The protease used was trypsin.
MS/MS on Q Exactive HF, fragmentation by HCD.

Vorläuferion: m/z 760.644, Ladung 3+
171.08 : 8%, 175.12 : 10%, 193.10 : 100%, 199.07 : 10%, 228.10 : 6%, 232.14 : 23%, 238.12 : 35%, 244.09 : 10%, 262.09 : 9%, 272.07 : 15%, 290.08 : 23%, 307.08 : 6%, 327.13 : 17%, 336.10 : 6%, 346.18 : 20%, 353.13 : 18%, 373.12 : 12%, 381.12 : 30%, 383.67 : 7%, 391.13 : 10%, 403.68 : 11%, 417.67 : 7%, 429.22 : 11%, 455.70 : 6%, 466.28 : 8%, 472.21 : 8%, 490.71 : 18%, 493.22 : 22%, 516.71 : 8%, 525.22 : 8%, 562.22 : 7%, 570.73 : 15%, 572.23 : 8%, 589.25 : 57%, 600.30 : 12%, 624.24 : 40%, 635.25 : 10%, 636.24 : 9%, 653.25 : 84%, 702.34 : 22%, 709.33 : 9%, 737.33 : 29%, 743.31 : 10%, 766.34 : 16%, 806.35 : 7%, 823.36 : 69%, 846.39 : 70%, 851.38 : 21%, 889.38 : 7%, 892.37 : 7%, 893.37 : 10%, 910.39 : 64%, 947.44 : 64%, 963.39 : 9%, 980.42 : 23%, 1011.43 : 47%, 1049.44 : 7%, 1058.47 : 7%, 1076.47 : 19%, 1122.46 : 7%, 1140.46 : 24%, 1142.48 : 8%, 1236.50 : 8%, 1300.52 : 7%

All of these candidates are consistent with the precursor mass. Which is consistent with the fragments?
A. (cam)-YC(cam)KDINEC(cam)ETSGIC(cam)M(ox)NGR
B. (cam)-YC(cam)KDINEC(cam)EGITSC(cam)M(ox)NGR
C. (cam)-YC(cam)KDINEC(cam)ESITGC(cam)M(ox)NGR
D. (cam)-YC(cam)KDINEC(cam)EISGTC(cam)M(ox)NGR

(cam)-YC(cam)KDINEC(cam)ETSGIC(cam)M(ox)NGR, option A. The counts of b and y ions that match are 22 for A, 17 for B, 17 for C and 17 for D.

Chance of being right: 0.85
Matched peaks: 175.12: y(1), 232.14: y(2), 346.18: y(3), 493.22: y(4), 653.25: y(5), 327.13: y(5)²⁺, 766.34: y(6), 383.67: y(6)²⁺, 823.36: y(7), 910.39: y(8), 455.70: y(8)²⁺, 1011.43: y(9), 1300.52: y(11), 381.12: b(2), 624.24: b(4), 737.33: b(5), 851.38: b(6), 980.42: b(7), 490.71: b(7)²⁺, 1140.46: b(8), 570.73: b(8)²⁺, 635.25: b(9)²⁺, 429.22: y(4)-CH4SO, 589.25: y(5)-CH4SO, 702.34: y(6)-CH4SO, 846.39: y(8)-CH4SO, 892.37: y(8)-H2O, 893.37: y(8)-NH3, 947.44: y(9)-CH4SO, 1122.46: y(10)-H2O, 1236.50: y(11)-CH4SO, 417.67: b(6)-NH3²⁺, 963.39: b(7)-NH3, 562.22: b(8)-NH3²⁺, 193.10: a(1), 353.13: a(2), 709.33: a(5), 244.09: internal-NE, 262.09: internal-M(ox)N, 272.07: internal-EC(cam)-H2O, 290.08: internal-EC(cam), 373.12: internal-C(cam)ET-H2O, 391.13: internal-C(cam)ET